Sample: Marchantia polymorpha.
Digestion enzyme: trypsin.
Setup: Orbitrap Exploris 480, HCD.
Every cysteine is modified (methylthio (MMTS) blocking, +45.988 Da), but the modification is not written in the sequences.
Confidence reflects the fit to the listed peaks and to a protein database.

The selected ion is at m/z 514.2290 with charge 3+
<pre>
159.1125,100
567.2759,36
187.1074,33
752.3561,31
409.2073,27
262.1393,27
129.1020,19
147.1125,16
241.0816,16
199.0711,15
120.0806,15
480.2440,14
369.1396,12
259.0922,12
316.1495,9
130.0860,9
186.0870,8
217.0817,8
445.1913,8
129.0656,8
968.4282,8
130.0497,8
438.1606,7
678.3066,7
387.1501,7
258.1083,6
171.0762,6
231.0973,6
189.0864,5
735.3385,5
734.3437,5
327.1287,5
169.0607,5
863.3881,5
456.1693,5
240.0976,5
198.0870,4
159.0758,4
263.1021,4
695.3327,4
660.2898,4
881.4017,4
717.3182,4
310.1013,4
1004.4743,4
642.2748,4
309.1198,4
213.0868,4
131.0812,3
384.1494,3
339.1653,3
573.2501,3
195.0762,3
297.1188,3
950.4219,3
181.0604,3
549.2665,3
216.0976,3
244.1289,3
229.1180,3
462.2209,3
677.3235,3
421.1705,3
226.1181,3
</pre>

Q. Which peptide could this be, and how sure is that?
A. SVEEQSEGQSAFDK (confidence 0.99)

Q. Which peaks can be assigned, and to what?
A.
159.1125  a2
567.2759  y5
187.1074  b2
752.3561  y7
409.2073  y3
262.1393  y2
129.1020  y1-H2O
147.1125  y1
241.0816  int(EE-H2O)
199.0711  int(SE-H2O)
120.0806  Imm-F
480.2440  y4
369.1396  int(EEQ-H2O)
259.0922  int(EE)
316.1495  b3
130.0860  y1-NH3
186.0870  int(GQ)
217.0817  int(SE)
445.1913  b4
968.4282  y9
678.3066  y6-NH3
387.1501  int(EEQ)
258.1083  int(EQ)
231.0973  int(EE-CO)
189.0864  int(SE-CO)
734.3437  y7-H2O
863.3881  y8-H2O
240.0976  int(EQ-H2O)
198.0870  int(QS-H2O)
159.0758  int(SA)
263.1021  int(FD)
695.3327  y6
881.4017  y8
642.2748  b6-H2O
131.0812  int(SA-CO)
339.1653  y6-H2O++
573.2501  b5
950.4219  y9-H2O
549.2665  y5-H2O
216.0976  int(QS)
244.1289  y2-H2O
229.1180  int(VE)
677.3235  y6-H2O
421.1705  int(SAFD)

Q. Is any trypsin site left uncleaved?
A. Missed cleavages: none.

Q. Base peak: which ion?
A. Peak at m/z 159.1125, assigned a2: the first 2 residues (SV), charge 1+, minus CO.

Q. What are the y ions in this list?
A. y1, y2, y3, y4, y5, y6, y7, y8 and y9.

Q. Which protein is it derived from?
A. carbonic anhydrase (AXG93_2018s1610, A0A176WDK8), residues 41 to 54 (other genes whose proteins hold it: 1).